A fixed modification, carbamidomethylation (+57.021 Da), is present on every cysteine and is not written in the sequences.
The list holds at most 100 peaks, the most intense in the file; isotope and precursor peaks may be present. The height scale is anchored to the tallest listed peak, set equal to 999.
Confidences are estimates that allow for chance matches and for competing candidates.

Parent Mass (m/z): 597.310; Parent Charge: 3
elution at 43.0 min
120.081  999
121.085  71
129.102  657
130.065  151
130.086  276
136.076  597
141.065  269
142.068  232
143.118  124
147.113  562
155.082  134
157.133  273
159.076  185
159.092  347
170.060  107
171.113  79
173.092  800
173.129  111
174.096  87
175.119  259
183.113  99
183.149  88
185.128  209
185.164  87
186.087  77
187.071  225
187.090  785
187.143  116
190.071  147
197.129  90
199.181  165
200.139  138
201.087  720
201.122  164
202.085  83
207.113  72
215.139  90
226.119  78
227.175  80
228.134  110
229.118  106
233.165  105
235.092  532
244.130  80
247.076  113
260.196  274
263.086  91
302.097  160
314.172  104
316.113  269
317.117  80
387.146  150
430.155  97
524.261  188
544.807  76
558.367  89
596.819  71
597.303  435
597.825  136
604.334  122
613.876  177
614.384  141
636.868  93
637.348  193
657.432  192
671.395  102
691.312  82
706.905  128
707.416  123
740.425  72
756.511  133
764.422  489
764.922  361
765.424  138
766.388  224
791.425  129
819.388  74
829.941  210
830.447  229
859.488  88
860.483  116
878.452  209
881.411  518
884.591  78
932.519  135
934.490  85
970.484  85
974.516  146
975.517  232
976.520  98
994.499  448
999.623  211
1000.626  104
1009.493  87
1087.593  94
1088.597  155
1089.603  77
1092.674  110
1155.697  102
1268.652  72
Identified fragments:
147.11: y1
260.20: y2
187.14: y3(2+)
558.37: y5
657.43: y6
756.51: y7
884.59: y8
999.62: y9
1155.70: y11
613.88: y12(2+)
671.40: y13(2+)
706.91: y14(2+)
764.42: y15(2+)
829.94: y16(2+)
263.09: b2
129.10: y1-H2O
130.09: y1-NH3
235.09: a2
228.13: int AGV
302.10: int DAD
764.92: y15(2+) M+1
765.42: y15(2+) M+2
830.45: y16(2+) M+1
1000.63: y9 M+1
Top hit: MMDADAGVDKVVANIIK (prob. 0.99)
Mods: none
Calculated mass: 1788.9114 Da
Share of listed intensity explained: 28%
Observed mass: 1788.908 Da
Residues whose order the peaks leave open: G7-V8, A13-N14

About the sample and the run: Protein cleavage by trypsin. Precursors were fragmented using HCD; instrument: Q Exactive HF.